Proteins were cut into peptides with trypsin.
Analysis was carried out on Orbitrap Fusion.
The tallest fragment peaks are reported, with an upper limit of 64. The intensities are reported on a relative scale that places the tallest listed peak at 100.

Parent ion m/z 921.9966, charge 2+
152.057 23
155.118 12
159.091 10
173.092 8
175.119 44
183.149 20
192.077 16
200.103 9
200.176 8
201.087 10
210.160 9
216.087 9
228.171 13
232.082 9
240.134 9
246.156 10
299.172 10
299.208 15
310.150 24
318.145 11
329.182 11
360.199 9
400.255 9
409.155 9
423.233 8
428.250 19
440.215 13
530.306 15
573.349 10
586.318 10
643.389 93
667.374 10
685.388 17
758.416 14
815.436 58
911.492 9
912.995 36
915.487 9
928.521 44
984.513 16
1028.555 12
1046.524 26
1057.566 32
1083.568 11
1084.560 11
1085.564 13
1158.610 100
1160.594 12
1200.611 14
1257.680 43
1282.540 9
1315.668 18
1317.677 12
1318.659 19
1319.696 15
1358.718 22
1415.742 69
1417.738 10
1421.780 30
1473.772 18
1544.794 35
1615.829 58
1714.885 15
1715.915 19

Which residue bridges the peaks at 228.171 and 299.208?
Measured gap 71.037 versus residue mass 71.037: a match to alanine (A).

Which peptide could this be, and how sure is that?
KVAEGTVTEIGDLGLNAR
Conf.: very strong, 99%

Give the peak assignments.
1158.610  y(11)
643.389  y(6)
1415.742  y(14)
815.436  y(8)
1615.829  y(16)
928.521  y(9)
175.119  y(1)
1257.680  y(12)
912.995  p-H2O^2+
1544.794  y(15)
1057.566  y(10)
1358.718  y(13)
428.250  b(4)
685.388  b(7)
530.306  y(5)
1714.885  y(17)
299.208  b(3)
1200.611  b(12)
758.416  y(7)
228.171  b(2)
1028.555  b(10)
246.156  y(2)
586.318  b(6)
201.087  internal-AE
667.374  b(7)-H2O
299.172  internal-LNA
911.492  y(9)-NH3
360.199  y(3)
210.160  b(2)-H2O
400.255  a(4)
915.487  b(9)
173.092  internal-AE-CO
200.176  a(2)

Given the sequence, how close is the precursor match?
The calculated m/z equals 921.9996; accordingly, the error equals -3.3 ppm.